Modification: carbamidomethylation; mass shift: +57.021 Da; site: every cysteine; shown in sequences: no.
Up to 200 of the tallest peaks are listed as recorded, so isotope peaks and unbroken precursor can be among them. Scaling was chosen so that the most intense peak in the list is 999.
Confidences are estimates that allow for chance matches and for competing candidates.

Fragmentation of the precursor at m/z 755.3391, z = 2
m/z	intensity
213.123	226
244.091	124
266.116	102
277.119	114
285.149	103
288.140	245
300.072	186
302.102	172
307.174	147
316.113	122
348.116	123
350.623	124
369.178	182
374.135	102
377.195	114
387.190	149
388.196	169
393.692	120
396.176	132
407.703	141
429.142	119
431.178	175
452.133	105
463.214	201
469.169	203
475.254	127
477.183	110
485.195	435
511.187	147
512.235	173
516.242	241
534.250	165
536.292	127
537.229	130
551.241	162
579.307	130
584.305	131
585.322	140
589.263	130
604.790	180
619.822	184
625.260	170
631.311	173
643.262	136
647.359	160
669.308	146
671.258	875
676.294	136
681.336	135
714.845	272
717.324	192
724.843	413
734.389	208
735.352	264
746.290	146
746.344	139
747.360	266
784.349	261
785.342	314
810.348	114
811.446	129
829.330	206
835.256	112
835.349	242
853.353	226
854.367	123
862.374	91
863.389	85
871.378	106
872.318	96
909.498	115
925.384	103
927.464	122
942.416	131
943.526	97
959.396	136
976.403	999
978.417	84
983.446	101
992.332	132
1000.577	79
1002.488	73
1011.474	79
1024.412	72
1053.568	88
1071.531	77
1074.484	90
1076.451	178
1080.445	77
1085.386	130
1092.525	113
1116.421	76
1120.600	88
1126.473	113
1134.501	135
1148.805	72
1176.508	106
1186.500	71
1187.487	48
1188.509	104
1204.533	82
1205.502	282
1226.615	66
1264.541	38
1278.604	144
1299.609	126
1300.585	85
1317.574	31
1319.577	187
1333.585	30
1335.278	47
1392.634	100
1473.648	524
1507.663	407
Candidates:
#1 VEFSAPSGQDGEISS (confidence 90%)
PTMs: none
Chemical formula: C63H96N16O27
Theoretical neutral mass: 1508.6631 Da
Precursor mass error: +0.4 ppm
Matched intensity: 15%
Protein's organism: Escherichia coli
Neutral mass: 1508.664 Da
Order taken from the database: V1-F3, S7-E12
Annotation:
y10 976.403
b5-H2O 516.242
b4 463.214
b6 631.311
b5 534.250
precursor-H2O++ 746.344
y10-NH3 959.396
y12 1134.501
b13-H2O 1299.609
a12 1176.508
b13-NH3 1300.585
b12 1204.533
b12-H2O 1186.500
b12-NH3 1187.487
y13-NH3 1264.541
b13 1317.574

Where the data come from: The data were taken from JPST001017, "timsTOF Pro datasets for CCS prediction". The sample derives from Escherichia coli. Tryptic digest of Escherichia coli proteins was fractionated by strong cation exchange (SCX) StageTips and measured on a trapped ion mobility instrument. The data serve to test a model that predicts peptide collision cross section (CCS) values. Experimental condition: run type: fraction series; extract: tryptic digest, SCX StageTip fractionation; fraction: SCX fraction 2. Proteins were subjected to digestion with trypsin. The data come from timsTOF Pro.